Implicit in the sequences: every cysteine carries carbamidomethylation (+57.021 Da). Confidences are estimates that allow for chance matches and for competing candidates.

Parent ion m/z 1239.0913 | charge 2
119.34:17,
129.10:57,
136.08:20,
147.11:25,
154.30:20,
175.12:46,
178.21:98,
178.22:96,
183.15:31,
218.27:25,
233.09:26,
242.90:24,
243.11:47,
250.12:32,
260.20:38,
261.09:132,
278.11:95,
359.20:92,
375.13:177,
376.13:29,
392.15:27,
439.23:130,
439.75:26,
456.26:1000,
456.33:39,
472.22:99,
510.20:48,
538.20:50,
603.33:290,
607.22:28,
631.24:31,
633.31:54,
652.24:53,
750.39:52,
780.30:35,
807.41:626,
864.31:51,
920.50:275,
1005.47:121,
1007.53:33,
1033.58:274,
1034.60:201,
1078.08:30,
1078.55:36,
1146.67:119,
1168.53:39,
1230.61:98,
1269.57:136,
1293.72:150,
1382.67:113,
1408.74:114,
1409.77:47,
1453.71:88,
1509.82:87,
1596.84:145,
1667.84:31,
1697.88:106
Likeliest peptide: MENYNQTSTDFILLGFFPPSR
ID confidence: 99%
Molecular formula: C113H165N27O34S; Precursor mass error: -2.1 ppm; Explained intensity: 73%; Bond coverage: 17 of 20; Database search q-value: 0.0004; Residues the ladder does not order: M1-E2, T9-D10, P19-S20
Interpreted peaks: 456.26: y4, 807.41: y7, 603.33: y5, 920.50: y8, 1033.58: y9, 1034.60: y9 isotope, 375.13: b3, 1293.72: y11, 1596.84: y14, 261.09: b2, 439.23: y4-NH3, 1146.67: y10, 1697.88: y15, 278.11: internal-NY, 359.20: y3, 1509.82: y13, 652.24: b5, 750.39: y6, 864.31: b7-NH3, 538.20: b4, 510.20: a4, 175.12: y1, 780.30: b6, 250.12: internal-NY-CO, 376.13: b3 isotope, 392.15: internal-NYN, 233.09: a2, 136.08: Y immonium

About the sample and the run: Sample details: run type: standard; material: synthetic tryptic peptide pool. The fragmentation method was HCD, and the measurements were made on Orbitrap Fusion ETD. Material: synthetic peptides.